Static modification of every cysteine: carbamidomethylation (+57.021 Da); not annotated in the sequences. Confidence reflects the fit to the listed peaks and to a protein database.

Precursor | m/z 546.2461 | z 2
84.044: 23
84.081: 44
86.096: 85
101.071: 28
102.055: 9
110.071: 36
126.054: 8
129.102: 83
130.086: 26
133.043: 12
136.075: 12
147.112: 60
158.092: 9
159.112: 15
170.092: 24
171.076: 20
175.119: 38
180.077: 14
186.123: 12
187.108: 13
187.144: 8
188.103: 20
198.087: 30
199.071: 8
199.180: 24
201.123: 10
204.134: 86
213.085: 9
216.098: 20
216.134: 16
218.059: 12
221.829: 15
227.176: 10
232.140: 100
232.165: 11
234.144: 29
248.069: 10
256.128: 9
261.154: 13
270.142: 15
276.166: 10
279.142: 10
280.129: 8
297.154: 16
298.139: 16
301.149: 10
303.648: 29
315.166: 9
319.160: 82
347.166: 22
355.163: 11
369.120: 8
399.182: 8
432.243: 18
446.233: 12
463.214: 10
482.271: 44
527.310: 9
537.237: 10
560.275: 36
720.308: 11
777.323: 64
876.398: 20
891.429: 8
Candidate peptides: {"QSVGCNVDGR": 0.99}
Modifications: only the fixed ones
Precursor mass error: -4.5 ppm
Bond coverage: 8 of 9
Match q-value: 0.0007
Source protein: Large ribosomal subunit protein uL11 (RPL12, P30050)
Precursor neutral mass: 1090.478 Da
Residues the ladder does not order: Q1-S2
Marked peaks: 84.044 immonium Q-NH3, 101.071 a1, 133.043 immonium C(cam), 158.092 y1-NH3, 175.119 y1, 188.103 a2, 198.087 b2-H2O, 199.071 b2-NH3, 216.098 b2, 232.140 y2, 297.154 b3-H2O, 298.139 b3-NH3, 315.166 b3, 347.166 y3, 355.163 b4-NH3, 446.233 y4, 537.237 p-H2O(2+), 560.275 y5, 720.308 y6, 777.323 y7, 876.398 y8

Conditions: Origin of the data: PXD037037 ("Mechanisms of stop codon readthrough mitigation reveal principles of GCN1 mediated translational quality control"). The study covers Caenorhabditis elegans and Homo sapiens. The proteins were cleaved with trypsin. Fragmentation: HCD; instrument: Q Exactive HF.